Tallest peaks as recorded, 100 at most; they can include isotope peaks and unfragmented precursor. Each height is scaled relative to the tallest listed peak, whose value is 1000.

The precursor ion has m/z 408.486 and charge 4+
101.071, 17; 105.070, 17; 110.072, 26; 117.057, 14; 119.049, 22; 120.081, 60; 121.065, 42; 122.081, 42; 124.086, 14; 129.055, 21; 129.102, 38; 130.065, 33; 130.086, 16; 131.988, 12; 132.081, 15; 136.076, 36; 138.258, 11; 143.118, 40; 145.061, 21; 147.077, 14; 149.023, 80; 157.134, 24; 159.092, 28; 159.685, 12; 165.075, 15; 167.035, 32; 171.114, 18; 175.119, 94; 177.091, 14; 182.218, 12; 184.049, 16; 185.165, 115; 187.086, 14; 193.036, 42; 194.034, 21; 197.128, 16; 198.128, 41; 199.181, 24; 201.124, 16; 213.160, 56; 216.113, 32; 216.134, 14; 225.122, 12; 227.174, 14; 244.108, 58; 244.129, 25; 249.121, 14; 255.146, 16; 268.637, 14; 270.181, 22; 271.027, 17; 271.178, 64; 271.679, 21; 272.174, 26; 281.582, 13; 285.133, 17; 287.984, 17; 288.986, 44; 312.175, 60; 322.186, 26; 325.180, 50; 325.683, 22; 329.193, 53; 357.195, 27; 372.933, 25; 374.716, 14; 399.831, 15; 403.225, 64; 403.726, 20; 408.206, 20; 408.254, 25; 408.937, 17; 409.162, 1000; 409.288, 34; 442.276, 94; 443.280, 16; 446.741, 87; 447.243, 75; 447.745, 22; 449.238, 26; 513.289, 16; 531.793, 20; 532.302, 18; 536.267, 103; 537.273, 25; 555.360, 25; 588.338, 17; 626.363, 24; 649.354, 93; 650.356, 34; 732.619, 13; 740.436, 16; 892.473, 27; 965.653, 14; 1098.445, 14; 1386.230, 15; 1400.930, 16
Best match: VIGWLGLSGVISHHR
Posterior probability: 99%
Theoretical neutral mass: 1629.9103 Da
Cleavages seen: 13 of 14
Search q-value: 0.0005
Taxon: Burkholderia thailandensis
Residues the ladder does not order: V1-I2
Peak assignments:
110.072,imm(H)
159.092,imm(W)
175.119,y1
185.165,a2
213.160,b2
225.122,y3^2
244.129,internal SGV
268.637,y4^2
270.181,b3
312.175,y2
325.180,y5^2
325.683,y5^2 iso1
357.195,internal IGW
374.716,y6^2
403.225,y7^2
403.726,y7^2 iso1
446.741,y8^2
447.243,y8^2 iso1
447.745,y8^2 iso2
449.238,y3
531.793,y10^2
536.267,y4
537.273,y4 iso1
588.338,y11^2
626.363,b6
649.354,y5
650.356,y5 iso1
892.473,y8

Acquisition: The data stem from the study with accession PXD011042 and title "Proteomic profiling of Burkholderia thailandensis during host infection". The study covers Homo sapiens and Burkholderia thailandensis. Digestion of the proteins employed trypsin. Acquired on Q Exactive.